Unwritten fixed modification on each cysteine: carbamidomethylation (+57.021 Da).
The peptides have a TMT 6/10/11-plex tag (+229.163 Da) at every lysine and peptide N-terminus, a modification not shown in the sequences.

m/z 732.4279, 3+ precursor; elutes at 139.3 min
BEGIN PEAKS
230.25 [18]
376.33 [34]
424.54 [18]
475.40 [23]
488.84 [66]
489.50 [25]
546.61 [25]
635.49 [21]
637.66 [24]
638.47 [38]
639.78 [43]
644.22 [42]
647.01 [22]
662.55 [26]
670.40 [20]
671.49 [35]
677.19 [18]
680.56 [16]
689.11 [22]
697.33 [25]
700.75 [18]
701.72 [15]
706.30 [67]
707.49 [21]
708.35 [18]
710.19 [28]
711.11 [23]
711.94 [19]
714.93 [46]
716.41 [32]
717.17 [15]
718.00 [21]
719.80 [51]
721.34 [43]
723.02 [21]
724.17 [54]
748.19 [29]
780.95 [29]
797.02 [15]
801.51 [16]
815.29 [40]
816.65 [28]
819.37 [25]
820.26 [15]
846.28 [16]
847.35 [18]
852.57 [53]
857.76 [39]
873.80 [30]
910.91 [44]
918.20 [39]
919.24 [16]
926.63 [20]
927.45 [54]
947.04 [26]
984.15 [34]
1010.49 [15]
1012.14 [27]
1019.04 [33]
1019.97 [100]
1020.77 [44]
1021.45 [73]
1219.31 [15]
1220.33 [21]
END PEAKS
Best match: IYELAVWDENKK
Est. probability: 0.99
Mods: only the fixed ones | Molecular formula: C94[13C]12H166N19[15N]3O27 | Calculated monoisotopic mass: 2194.2606 Da | Share of listed intensity explained: 23% | Bond coverage: 8 of 11 | From protein: Zinc finger protein 318 (ZNF318, Q5VUA4) | Taxon: Homo sapiens | Precursor neutral mass: 2194.262 Da | Order not shown by the fragments: Y2-E3, W7-D8, N10-K11
Identified fragments: 488.84: y4^2+, 927.45: y11^2+, 724.17: y8^2+, 910.91: b11^2+, 639.78: y6^2+, 376.33: y1, 748.19: b4, 780.95: y9^2+, 819.37: b5, 689.11: y7^2+, 847.35: y3, 820.26: b5 M+1, 1219.31: b8

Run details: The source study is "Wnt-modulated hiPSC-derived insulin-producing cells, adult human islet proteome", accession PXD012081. Organism: Homo sapiens. The sample: run type: fraction series; material: hiPSC-derived pancreatic endocrine cells and adult pancreatic islets (mixed in TMT pool); extract: basic pH reversed-phase peptide fraction. Digestion was done with trypsin. Acquisition: CID on Orbitrap Fusion. Fragment m/z values are accurate only to about 0.5.